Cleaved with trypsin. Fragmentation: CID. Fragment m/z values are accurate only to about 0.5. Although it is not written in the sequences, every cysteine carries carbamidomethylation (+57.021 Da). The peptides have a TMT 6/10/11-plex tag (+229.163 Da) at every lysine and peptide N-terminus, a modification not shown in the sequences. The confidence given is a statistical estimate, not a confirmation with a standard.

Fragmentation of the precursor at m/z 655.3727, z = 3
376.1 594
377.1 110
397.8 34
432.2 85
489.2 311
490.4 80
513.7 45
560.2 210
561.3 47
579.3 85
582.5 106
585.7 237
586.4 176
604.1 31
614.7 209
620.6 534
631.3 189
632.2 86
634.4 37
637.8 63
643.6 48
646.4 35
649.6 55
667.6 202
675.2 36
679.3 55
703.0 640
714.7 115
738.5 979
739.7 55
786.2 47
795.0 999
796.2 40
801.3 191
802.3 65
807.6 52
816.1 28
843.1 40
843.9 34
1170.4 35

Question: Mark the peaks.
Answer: 376.1 is y1 | 489.2 is y2 | 560.2 is y3 | 631.3 is y4 | 397.8 is y5++ | 582.5 is y9++ | 801.3 is b6 | 1170.4 is b10 | 585.7 is b10++ | 703.0 is b12++ | 738.5 is b13++ | 795.0 is b14++ | 667.6 is y11++ or b11++ | 377.1 is y1 iso1 | 561.3 is y3 iso1 | 632.2 is y4 iso1 | 802.3 is b6 iso1

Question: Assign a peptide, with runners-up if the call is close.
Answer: ACLGGLPSNAYAAIK (99%)